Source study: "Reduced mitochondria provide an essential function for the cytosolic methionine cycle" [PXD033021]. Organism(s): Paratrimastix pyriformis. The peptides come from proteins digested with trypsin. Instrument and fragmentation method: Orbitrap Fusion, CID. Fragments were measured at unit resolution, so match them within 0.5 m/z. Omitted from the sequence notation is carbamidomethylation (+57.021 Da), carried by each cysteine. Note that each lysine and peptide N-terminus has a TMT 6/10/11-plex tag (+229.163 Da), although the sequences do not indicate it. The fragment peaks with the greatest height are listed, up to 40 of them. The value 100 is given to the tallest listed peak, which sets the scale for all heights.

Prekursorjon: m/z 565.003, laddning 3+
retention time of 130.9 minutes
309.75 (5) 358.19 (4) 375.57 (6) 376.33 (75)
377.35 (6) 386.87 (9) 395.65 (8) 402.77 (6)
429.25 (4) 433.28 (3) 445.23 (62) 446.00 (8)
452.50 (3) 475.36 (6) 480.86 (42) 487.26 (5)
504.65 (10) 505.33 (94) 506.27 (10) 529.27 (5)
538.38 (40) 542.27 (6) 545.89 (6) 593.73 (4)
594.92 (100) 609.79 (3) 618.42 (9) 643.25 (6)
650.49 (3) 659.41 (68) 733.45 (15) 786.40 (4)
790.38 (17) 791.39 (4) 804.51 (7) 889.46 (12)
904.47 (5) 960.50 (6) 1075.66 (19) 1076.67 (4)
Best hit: QLATFVADLEK
Estimated confidence: 99%
Elemental formula: C72[13C]8H131N15[15N]2O22
Theoretical neutral mass: 1691.9864 Da
Cleavages seen: 8 of 10
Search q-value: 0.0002
Precursor neutral mass: 1691.987 Da
Residues whose order the peaks leave open: L2-A3, T4-F5
Identified fragments: 594.92 -> b9^2 | 505.33 -> y2 | 376.33 -> y1 | 659.41 -> b10^2 | 445.23 -> b6^2 | 480.86 -> b7^2 | 538.38 -> b8^2 | 1075.66 -> b8 | 790.38 -> b5 | 733.45 -> y4 | 889.46 -> b6 | 506.27 -> y2 13C | 386.87 -> b5-H2O^2 | 618.42 -> y3 | 804.51 -> y5 | 402.77 -> y5^2 | 960.50 -> b7 | 377.35 -> y1 13C | 542.27 -> b3 | 309.75 -> y3^2 | 529.27 -> b8-H2O^2 | 487.26 -> y2-H2O | 1076.67 -> b8 13C | 791.39 -> b5 13C | 358.19 -> b1 | 650.49 -> b10-H2O^2 | 452.50 -> y6^2